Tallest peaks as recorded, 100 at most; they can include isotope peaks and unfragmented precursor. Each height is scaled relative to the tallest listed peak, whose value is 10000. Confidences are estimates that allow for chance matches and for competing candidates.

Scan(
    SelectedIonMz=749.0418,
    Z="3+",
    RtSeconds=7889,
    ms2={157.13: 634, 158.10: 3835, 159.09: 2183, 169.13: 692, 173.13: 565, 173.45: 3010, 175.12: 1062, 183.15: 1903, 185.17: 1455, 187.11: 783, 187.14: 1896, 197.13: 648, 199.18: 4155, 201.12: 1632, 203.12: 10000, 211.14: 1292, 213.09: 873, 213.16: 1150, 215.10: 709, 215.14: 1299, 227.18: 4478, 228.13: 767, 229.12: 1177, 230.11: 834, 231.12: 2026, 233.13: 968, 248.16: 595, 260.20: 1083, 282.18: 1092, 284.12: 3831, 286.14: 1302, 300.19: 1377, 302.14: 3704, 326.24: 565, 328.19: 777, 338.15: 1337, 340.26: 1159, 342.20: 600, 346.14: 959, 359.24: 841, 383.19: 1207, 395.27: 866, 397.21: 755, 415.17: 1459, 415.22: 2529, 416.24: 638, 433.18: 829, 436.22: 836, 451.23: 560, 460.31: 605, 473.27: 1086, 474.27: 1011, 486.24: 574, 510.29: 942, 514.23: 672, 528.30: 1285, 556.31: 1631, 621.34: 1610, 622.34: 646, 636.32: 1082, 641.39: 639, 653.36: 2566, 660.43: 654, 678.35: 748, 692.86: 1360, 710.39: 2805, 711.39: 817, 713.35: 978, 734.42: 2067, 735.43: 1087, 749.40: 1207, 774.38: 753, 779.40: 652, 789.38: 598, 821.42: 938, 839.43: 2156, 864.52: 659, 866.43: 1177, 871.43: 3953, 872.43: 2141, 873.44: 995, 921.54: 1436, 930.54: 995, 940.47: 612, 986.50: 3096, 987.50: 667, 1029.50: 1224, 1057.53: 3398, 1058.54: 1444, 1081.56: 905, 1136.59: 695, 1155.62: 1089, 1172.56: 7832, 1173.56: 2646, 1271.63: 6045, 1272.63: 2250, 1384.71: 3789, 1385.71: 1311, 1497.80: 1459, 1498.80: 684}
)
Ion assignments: 260.20 y_2, 678.35 y_6, 779.40 y_7, 866.43 y_8, 1029.50 y_9, 229.12 b_2, 713.35 b_7, 940.47 b_9, 201.12 a_2
Putative IDs:
1) IDANGEIINYLYSTGETMLK (prob. 90%)
Modified residues: none; Formula: C99H157N23O34S; Calculated mass: 2244.0984 Da; Share of listed intensity explained: 6%; Backbone bonds with an ion: 8 of 19; Source protein: MORN repeat protein (HMPREF0397_0397, D5RB12); Location: 189-208; Precursor neutral mass: 2244.104 Da; Residues whose order the peaks leave open: I1-D2, A3-I7, I8-N9, Y10-L11, G15-M18, L19-K20

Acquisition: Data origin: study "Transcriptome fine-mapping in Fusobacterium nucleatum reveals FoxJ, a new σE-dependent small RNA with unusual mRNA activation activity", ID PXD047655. Sample species: Fusobacterium nucleatum subsp. nucleatum ATCC 23726. Experimental condition: strain: ATCC 23726; material: cells; genome: NZ_CP028109.1. enzyme=trypsin. Spectra were recorded on Orbitrap Fusion using HCD fragmentation.